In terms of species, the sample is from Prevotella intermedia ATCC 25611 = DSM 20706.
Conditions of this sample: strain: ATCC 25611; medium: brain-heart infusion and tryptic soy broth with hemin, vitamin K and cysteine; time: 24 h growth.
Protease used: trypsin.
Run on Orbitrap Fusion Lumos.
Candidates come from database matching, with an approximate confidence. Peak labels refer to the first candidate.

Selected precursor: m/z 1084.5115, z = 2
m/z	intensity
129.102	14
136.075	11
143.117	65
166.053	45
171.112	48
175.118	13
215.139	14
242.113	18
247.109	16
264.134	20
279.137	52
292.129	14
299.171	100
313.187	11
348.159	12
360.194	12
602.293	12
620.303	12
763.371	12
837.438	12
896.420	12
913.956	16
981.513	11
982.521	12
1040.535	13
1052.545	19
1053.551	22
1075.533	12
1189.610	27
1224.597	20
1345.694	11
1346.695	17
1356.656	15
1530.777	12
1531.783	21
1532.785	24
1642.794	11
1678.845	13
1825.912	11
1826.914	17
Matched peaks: 166.053 (y1 +M[+15.9949]), 279.137 (y2 +I), 171.112 (b2 +GI), 299.171 (b3 +Q), 620.303 (b6 +YGT), 1356.656 (b12), 215.139 (y2-CH4SO), 360.194 (y3-H2O), 1642.794 (y14-CH4SO), 602.293 (b6-H2O), 1224.597 (b11-H2O), 143.117 (a2), 247.109 (int M[+15.9949]V), 264.134 (int QY-CO), 292.129 (int QY), 348.159 (int TM[+15.9949]V), 136.075 (immonium Y)
Possible identities:
1. GIQYGTIEDKHNWTM[+15.9949]VIM[+15.9949]: fairly confident
Calculated monoisotopic mass: 2167.0078 Da
Backbone bonds with an ion: 6 of 17
Residues the ladder does not order: G1-I2, Y4-T6, I7-N12, W13-V16